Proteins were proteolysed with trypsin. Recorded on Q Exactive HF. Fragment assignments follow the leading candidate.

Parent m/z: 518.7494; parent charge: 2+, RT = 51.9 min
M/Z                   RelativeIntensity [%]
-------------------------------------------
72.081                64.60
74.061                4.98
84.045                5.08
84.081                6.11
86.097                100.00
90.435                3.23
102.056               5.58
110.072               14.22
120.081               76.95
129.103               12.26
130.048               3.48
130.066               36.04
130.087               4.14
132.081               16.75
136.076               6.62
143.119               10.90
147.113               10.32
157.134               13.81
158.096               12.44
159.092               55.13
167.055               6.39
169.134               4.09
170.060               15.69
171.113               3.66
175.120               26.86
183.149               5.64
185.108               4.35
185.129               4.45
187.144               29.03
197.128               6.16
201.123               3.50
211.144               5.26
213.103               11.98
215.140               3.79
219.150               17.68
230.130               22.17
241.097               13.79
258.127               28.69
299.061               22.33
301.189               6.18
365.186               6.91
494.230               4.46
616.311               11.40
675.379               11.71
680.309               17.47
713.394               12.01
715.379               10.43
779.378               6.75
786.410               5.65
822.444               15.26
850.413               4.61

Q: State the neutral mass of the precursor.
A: Mass (neutral) 1035.484 Da, computed as (m/z − 1.00728) × 2.

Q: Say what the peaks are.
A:
ion	m/z
imm(V)	72.081
imm(E-H2O)	84.045
imm(K-NH3)	84.081
imm(E)	102.056
y1-H2O	129.103
y1-NH3	130.087
y1	147.113
imm(W)	159.092
y2-NH3	201.123
a2	230.130
b2	258.127
y3-CH4SO	301.189
y3	365.186
y4	494.230
y5-CH4SO	616.311
y5	680.309
y6-CH4SO	715.379
y6	779.378
y7-CH4SO	786.410
y7	850.413

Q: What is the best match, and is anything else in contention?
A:
- WAVWEM[Oxidation]AK	confident, 99%

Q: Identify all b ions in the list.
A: b2.

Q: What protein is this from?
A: Ketoacyl-ACP synthase III (NMQ05_08235, A0ACD4BAV6, Microbacterium maritypicum), residues 229 to 236 (shared; other genes: 2).